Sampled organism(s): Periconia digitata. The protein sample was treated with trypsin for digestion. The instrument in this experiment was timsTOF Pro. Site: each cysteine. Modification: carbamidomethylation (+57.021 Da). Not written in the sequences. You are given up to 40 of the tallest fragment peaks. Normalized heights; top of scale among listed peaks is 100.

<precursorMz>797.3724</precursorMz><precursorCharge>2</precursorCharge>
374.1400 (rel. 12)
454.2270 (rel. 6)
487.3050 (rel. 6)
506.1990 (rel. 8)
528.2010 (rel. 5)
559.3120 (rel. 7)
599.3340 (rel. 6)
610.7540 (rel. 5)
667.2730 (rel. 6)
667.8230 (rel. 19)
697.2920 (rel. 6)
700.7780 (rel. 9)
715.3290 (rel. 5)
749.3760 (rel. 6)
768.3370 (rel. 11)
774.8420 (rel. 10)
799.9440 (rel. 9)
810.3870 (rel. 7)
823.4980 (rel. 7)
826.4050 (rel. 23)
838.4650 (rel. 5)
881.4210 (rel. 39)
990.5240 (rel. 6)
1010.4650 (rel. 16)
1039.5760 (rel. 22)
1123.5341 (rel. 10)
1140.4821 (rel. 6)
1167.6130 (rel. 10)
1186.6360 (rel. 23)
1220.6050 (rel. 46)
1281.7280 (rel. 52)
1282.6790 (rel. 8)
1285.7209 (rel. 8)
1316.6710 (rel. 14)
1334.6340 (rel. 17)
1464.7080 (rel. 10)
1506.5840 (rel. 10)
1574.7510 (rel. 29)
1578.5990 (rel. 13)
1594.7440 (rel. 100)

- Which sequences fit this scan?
  MQNPLEIYVDDEK - 0.99

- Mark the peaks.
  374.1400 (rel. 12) [b3]
454.2270 (rel. 6) [NPLE internal]
487.3050 (rel. 6) [?]
506.1990 (rel. 8) [y4]
528.2010 (rel. 5) [?]
559.3120 (rel. 7) [?]
599.3340 (rel. 6) [?]
610.7540 (rel. 5) [?]
667.2730 (rel. 6) [?]
667.8230 (rel. 19) [y11²⁺]
697.2920 (rel. 6) [?]
700.7780 (rel. 9) [?]
715.3290 (rel. 5) [?]
749.3760 (rel. 6) [?]
768.3370 (rel. 11) [y6]
774.8420 (rel. 10) [?]
799.9440 (rel. 9) [?]
810.3870 (rel. 7) [?]
823.4980 (rel. 7) [?]
826.4050 (rel. 23) [b7]
838.4650 (rel. 5) [?]
881.4210 (rel. 39) [y7]
990.5240 (rel. 6) [?]
1010.4650 (rel. 16) [y8]
1039.5760 (rel. 22) [?]
1123.5341 (rel. 10) [y9]
1140.4821 (rel. 6) [?]
1167.6130 (rel. 10) [?]
1186.6360 (rel. 23) [?]
1220.6050 (rel. 46) [y10]
1281.7280 (rel. 52) [?]
1282.6790 (rel. 8) [?]
1285.7209 (rel. 8) [?]
1316.6710 (rel. 14) [?]
1334.6340 (rel. 17) [y11]
1464.7080 (rel. 10) [?]
1506.5840 (rel. 10) [?]
1574.7510 (rel. 29) [?]
1578.5990 (rel. 13) [?]
1594.7440 (rel. 100) [?]

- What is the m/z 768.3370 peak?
  m/z 768.3370 corresponds to y6, i.e. the last 6 residues (YVDDEK), charge 1+.

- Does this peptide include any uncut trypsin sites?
  Missed sites: 0.

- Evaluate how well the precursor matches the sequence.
  Theory gives m/z 797.3769; the error is then -5.6 ppm.

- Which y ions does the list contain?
  y4, y6, y7, y8, y9, y10 and y11.